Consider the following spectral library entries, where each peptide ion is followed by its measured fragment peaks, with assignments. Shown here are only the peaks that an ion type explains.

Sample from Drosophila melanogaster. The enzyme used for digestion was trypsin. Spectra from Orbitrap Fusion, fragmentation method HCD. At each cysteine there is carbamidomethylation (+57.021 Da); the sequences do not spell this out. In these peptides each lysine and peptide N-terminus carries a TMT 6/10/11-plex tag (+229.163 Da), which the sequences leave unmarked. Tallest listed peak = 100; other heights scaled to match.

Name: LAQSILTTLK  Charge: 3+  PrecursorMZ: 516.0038
230.170  27 cleaved tag
376.276  43 y1
414.293  19 b2
489.361  31 y2
542.349  17 b3
590.409  26 y3
601.386  26 a4
611.370  21 b4-H2O
629.382  100 b4
742.467  20 b5
How sure: confident

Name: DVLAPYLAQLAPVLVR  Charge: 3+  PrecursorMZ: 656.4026
175.119  12 y1
197.128  12 internal-PV
200.103  12 internal-AQ
230.170  15 cleaved tag
313.185  12 internal-LAQ
444.264  16 b2
557.350  41 b3
583.392  37 y5
628.386  100 b4
654.430  34 y6
767.512  20 y7
888.503  51 b6
895.575  21 y8
966.609  21 y9
How sure: confident

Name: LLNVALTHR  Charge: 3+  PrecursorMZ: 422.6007
110.071  36 imm(H)
175.119  43 y1
230.170  30 cleaved tag
343.254  52 b1
413.225  37 y3
456.339  40 b2
526.309  43 y4
542.384  18 a3
570.381  100 b3
597.346  32 y5
669.449  29 b4
How sure: confident